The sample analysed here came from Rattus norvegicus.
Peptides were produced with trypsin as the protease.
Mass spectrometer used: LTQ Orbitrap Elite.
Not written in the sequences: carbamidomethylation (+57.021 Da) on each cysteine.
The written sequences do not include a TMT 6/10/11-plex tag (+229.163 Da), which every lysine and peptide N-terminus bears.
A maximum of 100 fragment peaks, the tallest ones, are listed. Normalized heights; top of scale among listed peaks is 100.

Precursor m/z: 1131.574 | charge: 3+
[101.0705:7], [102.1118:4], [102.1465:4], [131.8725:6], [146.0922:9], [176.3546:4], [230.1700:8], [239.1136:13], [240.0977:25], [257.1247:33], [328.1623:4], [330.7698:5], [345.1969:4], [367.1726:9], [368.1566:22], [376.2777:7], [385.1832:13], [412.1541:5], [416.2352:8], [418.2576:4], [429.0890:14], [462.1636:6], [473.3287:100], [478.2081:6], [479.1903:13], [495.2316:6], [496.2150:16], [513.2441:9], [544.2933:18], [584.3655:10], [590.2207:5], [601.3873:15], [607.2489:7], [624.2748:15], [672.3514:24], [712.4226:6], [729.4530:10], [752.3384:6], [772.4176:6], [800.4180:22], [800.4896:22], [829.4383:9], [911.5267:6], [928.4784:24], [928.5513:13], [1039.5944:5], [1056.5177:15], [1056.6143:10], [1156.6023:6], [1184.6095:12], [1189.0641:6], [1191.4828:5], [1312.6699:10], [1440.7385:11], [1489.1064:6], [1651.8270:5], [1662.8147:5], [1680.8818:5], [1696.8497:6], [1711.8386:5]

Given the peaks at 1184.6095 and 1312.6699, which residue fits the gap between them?
The step is 128.0604; glutamine (Q) has residue mass 128.0586 and matches it.

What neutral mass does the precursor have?
The m/z less the proton mass (1.00728), all multiplied by 3, is 3391.700 Da.

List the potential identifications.
DAQQQQQQQQQQQQQQQQQAQQPK
Assignment confidence: firm
Not ruled out: none

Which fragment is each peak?
101.0705 imm Q; 230.1700 intact tag; 257.1247 int QQ; 328.1623 int AQQ; 345.1969 b1; 376.2777 y1; 385.1832 int QQQ; 416.2352 b2; 473.3287 y2; 513.2441 int QQQQ; 544.2933 b3; 584.3655 y3-NH3; 601.3873 y3; 672.3514 b4; 712.4226 y4-NH3; 729.4530 y4; 772.4176 a5; 800.4180 b5; 800.4896 y5; 911.5267 y6-NH3; 928.4784 b6; 928.5513 y6; 1039.5944 y7-NH3; 1056.5177 b7; 1056.6143 y7; 1156.6023 a8; 1184.6095 b8; 1312.6699 b9; 1440.7385 b10; 1696.8497 b12

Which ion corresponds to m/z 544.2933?
The peak at m/z 544.2933 is assigned to b3, which represents the first 3 residues (DAQ), charge 1+.

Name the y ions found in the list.
y1, y2, y3, y4, y5, y6 and y7.